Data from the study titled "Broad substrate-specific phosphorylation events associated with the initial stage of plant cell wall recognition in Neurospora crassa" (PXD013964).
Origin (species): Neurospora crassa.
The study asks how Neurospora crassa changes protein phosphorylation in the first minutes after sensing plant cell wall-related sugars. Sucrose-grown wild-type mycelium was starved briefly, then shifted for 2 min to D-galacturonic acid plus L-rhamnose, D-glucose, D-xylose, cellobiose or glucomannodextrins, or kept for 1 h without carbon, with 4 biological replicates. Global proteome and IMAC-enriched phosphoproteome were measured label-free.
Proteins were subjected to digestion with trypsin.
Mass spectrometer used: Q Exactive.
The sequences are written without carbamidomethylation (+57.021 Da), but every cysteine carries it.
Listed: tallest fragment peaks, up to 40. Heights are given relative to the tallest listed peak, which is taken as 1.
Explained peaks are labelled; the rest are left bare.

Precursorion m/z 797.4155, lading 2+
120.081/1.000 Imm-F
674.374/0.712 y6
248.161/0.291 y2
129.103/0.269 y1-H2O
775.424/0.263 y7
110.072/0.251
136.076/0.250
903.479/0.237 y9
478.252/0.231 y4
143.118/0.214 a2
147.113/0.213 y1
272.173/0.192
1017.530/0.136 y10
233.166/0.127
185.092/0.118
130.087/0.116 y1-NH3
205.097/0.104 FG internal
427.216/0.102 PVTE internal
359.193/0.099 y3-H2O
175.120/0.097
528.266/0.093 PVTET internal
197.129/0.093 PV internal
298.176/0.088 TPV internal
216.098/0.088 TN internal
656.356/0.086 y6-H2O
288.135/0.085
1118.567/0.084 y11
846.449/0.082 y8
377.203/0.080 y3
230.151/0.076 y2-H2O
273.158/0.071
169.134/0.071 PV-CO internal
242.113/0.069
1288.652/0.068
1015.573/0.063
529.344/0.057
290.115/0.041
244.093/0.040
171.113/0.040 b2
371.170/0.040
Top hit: GLFGTTNGATPVTETK [90%]
Elemental formula: C69H112N18O25
Calculated monoisotopic mass: 1592.8046 Da
Backbone bonds with an ion: 11 of 15
Taxon: Neurospora crassa
Neutral mass: 1592.816 Da
Order taken from the database: G1-L2, F3-T5, P11-V12